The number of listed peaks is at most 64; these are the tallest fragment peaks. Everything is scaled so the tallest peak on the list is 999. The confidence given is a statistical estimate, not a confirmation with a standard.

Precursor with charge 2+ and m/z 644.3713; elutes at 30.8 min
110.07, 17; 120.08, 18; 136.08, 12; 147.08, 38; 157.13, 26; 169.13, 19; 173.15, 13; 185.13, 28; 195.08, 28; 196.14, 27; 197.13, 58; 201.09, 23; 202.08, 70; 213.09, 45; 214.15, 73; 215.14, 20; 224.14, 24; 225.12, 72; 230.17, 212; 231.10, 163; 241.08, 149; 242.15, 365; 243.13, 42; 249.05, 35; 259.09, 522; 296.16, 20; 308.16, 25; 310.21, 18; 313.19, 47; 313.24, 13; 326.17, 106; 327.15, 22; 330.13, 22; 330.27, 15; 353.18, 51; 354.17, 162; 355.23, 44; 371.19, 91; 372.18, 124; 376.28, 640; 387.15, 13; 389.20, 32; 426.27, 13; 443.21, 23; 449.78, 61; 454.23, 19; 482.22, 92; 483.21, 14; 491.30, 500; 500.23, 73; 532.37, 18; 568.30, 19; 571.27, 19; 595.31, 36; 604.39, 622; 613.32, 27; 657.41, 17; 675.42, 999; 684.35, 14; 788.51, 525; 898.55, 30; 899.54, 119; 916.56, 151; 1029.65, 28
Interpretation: EEIQLALDK(+229.16), 50% or EEIQIALDK(+229.16), 50%
The I/L forms fit the peaks equally well.
Ion assignments for the first candidate: internal LA-CO 157.13; internal LA 185.13; internal IQ-CO 214.15; internal EI-CO 215.14; internal EI-H2O 225.12; cleaved tag 230.17; a2 231.10; b2-H2O 241.08; internal IQ 242.15; internal EI 243.13; b2 259.09; internal QLA 313.19; internal EIQ-H2O 353.18; b3-H2O 354.17; internal IQL 355.23; internal EIQ 371.19; b3 372.18; y1 376.28; internal IQLA 426.27; y6-H2O++ 449.78; b4-H2O 482.22; b4-NH3 483.21; y2 491.30; b4 500.23; b5-H2O 595.31; y3 604.39; b5 613.32; y4-H2O 657.41; y4 675.42; b6 684.35; y5 788.51; y6-H2O 898.55; y6-NH3 899.54; y6 916.56; y7 1029.65

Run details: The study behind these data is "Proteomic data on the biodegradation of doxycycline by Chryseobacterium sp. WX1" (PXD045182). Source species: Chryseobacterium sp. P567. Recorded for this sample: strain: WX1; material: cells; time: 24 h; medium: doxycycline degradation medium. The proteins were cleaved with trypsin. Instrument used: Orbitrap Exploris 480. Fragmentation used: HCD.